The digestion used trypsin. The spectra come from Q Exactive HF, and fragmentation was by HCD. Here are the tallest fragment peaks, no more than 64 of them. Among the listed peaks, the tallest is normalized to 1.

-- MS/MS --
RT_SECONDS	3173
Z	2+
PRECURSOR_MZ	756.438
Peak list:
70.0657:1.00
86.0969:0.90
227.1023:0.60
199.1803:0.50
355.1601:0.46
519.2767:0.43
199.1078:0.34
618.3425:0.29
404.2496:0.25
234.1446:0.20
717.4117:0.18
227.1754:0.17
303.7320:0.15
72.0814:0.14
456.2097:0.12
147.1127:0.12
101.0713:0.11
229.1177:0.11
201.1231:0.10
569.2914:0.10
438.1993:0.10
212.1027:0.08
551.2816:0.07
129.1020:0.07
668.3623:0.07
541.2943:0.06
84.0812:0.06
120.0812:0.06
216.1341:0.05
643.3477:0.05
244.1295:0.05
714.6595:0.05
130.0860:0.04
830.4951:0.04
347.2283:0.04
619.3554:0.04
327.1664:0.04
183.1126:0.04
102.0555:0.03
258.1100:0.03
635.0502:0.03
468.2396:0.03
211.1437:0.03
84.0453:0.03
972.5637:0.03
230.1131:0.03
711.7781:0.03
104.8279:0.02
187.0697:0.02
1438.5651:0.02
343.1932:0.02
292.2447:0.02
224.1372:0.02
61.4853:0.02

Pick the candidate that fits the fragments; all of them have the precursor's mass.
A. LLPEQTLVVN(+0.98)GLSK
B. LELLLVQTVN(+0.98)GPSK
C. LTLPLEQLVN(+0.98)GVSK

Answer: A
In terms of matched b and y ions, the counts are 10 for A, 2 for B and 3 for C.

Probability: 99%
Fragment ions:
147.1127 → y1
234.1446 → y2
347.2283 → y3
404.2496 → y4
519.2767 → y5
618.3425 → y6
717.4117 → y7
830.4951 → y8
643.3477 → y12^2+
227.1754 → b2
129.1020 → y1-18
130.0860 → y1-17
216.1341 → y2-18
199.1803 → a2
183.1126 → LS-18 internal
199.1078 → PE-28 internal
201.1231 → LS internal
211.1437 → LP internal
212.1027 → QT-18 internal
227.1023 → PE internal
230.1131 → QT internal
258.1100 → EQ internal
355.1601 → PEQ internal
456.2097 → PEQT internal
569.2914 → PEQTL internal
668.3623 → PEQTLV internal
70.0657 → immonium P
72.0814 → immonium V
84.0453 → immonium E-18
84.0812 → immonium K-17
86.0969 → immonium L/I
101.0713 → immonium Q
102.0555 → immonium E